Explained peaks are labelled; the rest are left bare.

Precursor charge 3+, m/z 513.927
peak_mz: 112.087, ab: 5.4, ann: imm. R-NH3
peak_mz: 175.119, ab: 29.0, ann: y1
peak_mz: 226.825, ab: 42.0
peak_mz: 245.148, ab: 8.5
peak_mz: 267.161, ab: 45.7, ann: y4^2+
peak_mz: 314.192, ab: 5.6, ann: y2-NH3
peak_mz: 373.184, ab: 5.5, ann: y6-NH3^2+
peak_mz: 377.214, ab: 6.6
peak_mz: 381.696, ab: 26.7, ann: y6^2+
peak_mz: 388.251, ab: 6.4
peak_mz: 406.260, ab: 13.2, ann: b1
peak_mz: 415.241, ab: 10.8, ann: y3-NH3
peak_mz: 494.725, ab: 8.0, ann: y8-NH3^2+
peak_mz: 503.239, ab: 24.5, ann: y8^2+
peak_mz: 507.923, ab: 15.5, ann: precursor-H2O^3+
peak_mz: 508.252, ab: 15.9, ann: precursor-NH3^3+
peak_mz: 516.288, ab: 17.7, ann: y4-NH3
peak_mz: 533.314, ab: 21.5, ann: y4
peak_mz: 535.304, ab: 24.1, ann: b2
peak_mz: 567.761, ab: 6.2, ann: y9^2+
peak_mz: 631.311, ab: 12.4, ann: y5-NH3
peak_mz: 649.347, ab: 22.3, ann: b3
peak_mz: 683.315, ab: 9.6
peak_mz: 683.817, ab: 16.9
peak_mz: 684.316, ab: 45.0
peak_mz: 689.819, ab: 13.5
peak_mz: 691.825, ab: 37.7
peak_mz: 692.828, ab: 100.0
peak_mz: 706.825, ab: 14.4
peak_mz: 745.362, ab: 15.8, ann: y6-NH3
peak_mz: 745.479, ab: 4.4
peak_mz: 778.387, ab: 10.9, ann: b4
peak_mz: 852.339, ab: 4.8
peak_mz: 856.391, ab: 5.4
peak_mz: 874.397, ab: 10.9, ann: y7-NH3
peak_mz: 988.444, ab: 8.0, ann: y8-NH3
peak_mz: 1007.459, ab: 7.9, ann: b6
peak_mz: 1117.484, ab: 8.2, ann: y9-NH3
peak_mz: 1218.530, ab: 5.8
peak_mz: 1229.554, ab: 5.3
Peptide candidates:
1. (tmtpro)-TENENDTTRR (prob. 99%)
Modifications: a TMTpro tag on the N-terminus | Chemical formula: C54[13C]7H103N19[15N]2O25 | Intensity explained: 53% | Bonds covered: 6 of 9 | Source protein: YkuD domain-containing protein (Bd1176, Q6MNR2) | Organism: Bdellovibrio bacteriovorus | Neutral mass: 1538.759 Da

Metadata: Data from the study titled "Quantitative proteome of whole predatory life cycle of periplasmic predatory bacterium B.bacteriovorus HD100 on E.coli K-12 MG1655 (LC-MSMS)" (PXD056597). The specimen is from Bdellovibrio bacteriovorus HD100. Digestion of the proteins employed trypsin. Acquisition was done on Orbitrap Fusion Lumos.